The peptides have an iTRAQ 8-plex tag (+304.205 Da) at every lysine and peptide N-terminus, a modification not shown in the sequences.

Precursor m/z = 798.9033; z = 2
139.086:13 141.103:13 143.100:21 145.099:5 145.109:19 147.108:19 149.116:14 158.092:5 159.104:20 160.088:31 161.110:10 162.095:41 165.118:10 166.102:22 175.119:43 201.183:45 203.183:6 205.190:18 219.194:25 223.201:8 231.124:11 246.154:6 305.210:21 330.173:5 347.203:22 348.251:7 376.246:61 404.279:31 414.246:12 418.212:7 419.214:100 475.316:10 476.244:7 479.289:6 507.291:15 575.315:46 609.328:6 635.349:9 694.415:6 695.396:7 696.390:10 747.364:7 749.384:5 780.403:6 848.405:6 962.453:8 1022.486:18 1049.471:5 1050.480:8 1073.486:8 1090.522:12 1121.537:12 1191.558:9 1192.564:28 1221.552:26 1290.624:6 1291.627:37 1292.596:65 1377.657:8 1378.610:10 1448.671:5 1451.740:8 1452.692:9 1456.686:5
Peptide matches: {"AMQNTGDVETAR": 0.99}
Molecular formula: C57[13C]7H109N20[15N]O24S
Theoretical neutral mass: 1595.7880 Da
Precursor mass error: +2.5 ppm
Intensity explained: 32%
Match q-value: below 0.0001
Precursor neutral mass: 1595.792 Da
Stretches of unproven order: G6-D7
Matched peaks:
y1 +R: 175.119
y2 +A: 246.154
y3 +T: 347.203
y4 +E: 476.244
y5 +V: 575.315
y7 +GD: 747.364
y8 +T: 848.405
y9 +N: 962.453
y10 +Q: 1090.522
y11 +M: 1221.552
b1 +A: 376.246
b2 +M: 507.291
b3 +Q: 635.349
b4 +N: 749.384
b7 +TGD: 1022.486
b8 +V: 1121.537
y1-NH3: 158.092
y3-NH3: 330.173
y10-NH3: 1073.486
a1: 348.251
a2: 479.289
tag ion: 305.210

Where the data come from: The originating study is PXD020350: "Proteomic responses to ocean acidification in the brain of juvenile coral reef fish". The origin of the sample is Acanthochromis polyacanthus. Experimental condition: material: whole brain; time: juvenile, 5 weeks old; extract: protein, tryptic peptides, SCX fractionated; mixed channels: control and elevated CO2 (short-term, long-term, inter-generational) for sensitive and tolerant parental phenotypes. Digestion: trypsin. Recorded on Q Exactive HF.